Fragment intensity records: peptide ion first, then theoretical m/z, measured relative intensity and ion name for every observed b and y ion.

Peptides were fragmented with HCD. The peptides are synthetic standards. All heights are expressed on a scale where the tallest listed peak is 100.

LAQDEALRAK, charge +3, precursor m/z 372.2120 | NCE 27
147.113 8 y1
185.128 29 b2
218.150 6 y2
244.171 3 y4^2
279.690 10 y5^2
344.211 10 y6^2
374.251 21 y3
401.725 23 y7^2
428.214 3 b4
465.754 35 y8^2
484.762 3 b9^2
487.335 32 y4
501.272 100 y9^2
558.372 48 y5
687.415 39 y6
802.442 95 y7
930.500 2 y8

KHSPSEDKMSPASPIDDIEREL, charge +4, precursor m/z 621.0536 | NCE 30
132.102 16 y1
266.161 11 b2
330.190 5 y5^2
353.193 11 b3
408.861 3 b11^3
417.246 13 y3
432.540 2 b12^3
445.217 2 y7^2
461.550 12 b13^3
493.901 25 b14^3
520.745 3 b9^2
546.288 59 y4
550.285 35 y9^2
564.261 9 b10^2
593.801 4 y10^2
608.281 3 b17^3
612.788 2 b11^2
648.306 18 b12^2
659.372 26 y5
666.321 4 b6
677.846 4 y12^2
691.822 93 b13^2
740.348 5 b14^2
774.399 38 y6
781.348 3 b7
784.038 3 b21^3
796.891 7 b15^2
854.404 5 b16^2
889.426 100 y7
911.917 19 b17^2
1002.510 15 y8
1099.563 5 y9
1127.515 5 b10

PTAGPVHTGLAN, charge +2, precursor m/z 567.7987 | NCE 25
133.061 48 y1
199.108 57 b2
270.145 11 b3
327.166 16 b4
409.711 8 b9^2
466.253 39 b10^2
475.251 16 y5
501.772 74 b11^2
523.287 19 b6
612.310 17 y6
660.346 25 b7
761.394 11 b8
808.431 23 y8
818.416 9 b9
865.453 41 y9
931.500 12 b10
936.490 100 y10
1002.537 24 b11
1037.537 41 y11

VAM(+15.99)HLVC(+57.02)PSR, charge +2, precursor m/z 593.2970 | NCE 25
171.113 11 b2
318.148 16 b3
359.204 45 y3
434.727 58 y7^2
455.207 18 b4
508.244 100 y8^2
519.234 55 y4
543.763 54 y9^2
568.291 46 b5
618.303 91 y5
667.360 27 b6
731.387 50 y6
827.390 21 b7
868.446 64 y7
1015.481 12 y8

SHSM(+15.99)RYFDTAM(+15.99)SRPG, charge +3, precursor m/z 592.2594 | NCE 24
173.092 9 y2
225.098 59 b2
312.130 3 b3
317.652 2 y6^2
368.176 3 y7^2
389.669 4 b6^2
416.225 5 y4
463.203 12 b7^2
520.716 25 b8^2
563.261 39 y5
606.759 10 b10^2
634.298 6 y6
658.806 2 y11^2
680.276 4 b11^2
732.324 8 y12^2
735.345 16 y7
775.840 100 y13^2
801.843 4 b13^2
850.372 7 y8
997.441 2 y9

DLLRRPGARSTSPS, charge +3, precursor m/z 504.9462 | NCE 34
106.050 9 y1
203.103 100 y2
229.118 16 b2
290.135 7 y3
327.706 49 b5^2
430.217 5 y9^2
498.303 5 b4
508.268 7 y10^2
586.318 5 y11^2
859.427 26 y9

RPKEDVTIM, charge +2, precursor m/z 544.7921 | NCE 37
150.058 43 y1
254.161 18 b2
263.142 26 y2
313.666 12 b5^2
363.201 6 b6^2
364.190 21 y3
382.256 6 b3
413.725 11 b7^2
470.267 5 b8^2
511.299 11 b4
626.326 100 b5
725.394 28 b6
826.442 72 b7
939.526 10 b8

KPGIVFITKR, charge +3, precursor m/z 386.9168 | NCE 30
175.119 32 y1
202.634 4 y3^2
226.155 7 b2
259.176 7 y4^2
303.214 11 y2
332.711 14 y5^2
382.245 8 y6^2
396.261 20 b4
404.262 100 y3
438.787 4 y7^2
467.298 10 y8^2
495.329 34 b5
515.824 49 y9^2
517.346 61 y4
642.397 24 b6
664.414 73 y5
755.481 2 b7
763.482 46 y6
876.567 9 y7
933.588 24 y8

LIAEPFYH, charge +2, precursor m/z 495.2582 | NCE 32
156.077 56 y1
227.175 33 b2
282.134 3 y4^2
298.213 7 b3
319.140 58 y2
466.208 9 y3
563.261 100 y4
692.304 5 y5
763.341 41 y6
876.425 5 y7

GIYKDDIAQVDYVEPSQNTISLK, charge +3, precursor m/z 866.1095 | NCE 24
147.113 6 y1
171.113 4 b2
260.197 2 y2
334.176 2 b3
347.229 17 y3
438.727 5 b8^2
445.751 1 y8^2
460.313 3 y4
494.277 59 y9^2
502.756 19 b9^2
552.290 9 b10^2
558.798 6 y10^2
561.361 3 y5
577.298 1 b5
608.333 1 y11^2
609.804 26 b11^2
675.404 5 y6
689.864 2 y12^2
691.335 14 b12^2
692.325 6 b6
740.870 6 b13^2
803.462 3 y7
805.409 17 b7
876.446 12 b8
890.494 5 y8
987.547 100 y9
1004.505 16 b9
1103.573 8 b10
1116.589 38 y10
1215.658 12 y11
1218.600 20 b11
1378.721 3 y12
1381.663 8 b12
1480.732 4 b13
1493.748 5 y13
1609.774 6 b14

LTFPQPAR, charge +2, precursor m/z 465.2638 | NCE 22
215.139 27 b2
284.664 34 y5^2
343.209 9 y3
358.198 71 y6^2
362.207 2 b3
408.722 2 y7^2
471.267 4 y4
568.320 100 y5
587.319 1 b5
715.389 41 y6
816.436 10 y7

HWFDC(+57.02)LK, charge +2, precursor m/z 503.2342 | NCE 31
147.113 22 y1
260.197 11 y2
324.146 56 b2
373.639 1 b5^2
420.228 30 y3
471.214 5 b3
535.254 16 y4
586.241 23 b4
682.323 75 y5
746.271 26 b5
859.356 10 b6
868.402 100 y6

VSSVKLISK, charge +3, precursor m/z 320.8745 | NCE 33
147.113 52 y1
187.108 14 b2
234.145 100 y2
274.140 3 b3
294.708 6 y5^2
344.242 5 y6^2
347.229 44 y3
387.758 11 y7^2
431.274 10 y8^2
460.313 50 y4
588.408 53 y5
687.476 14 y6
774.508 3 y7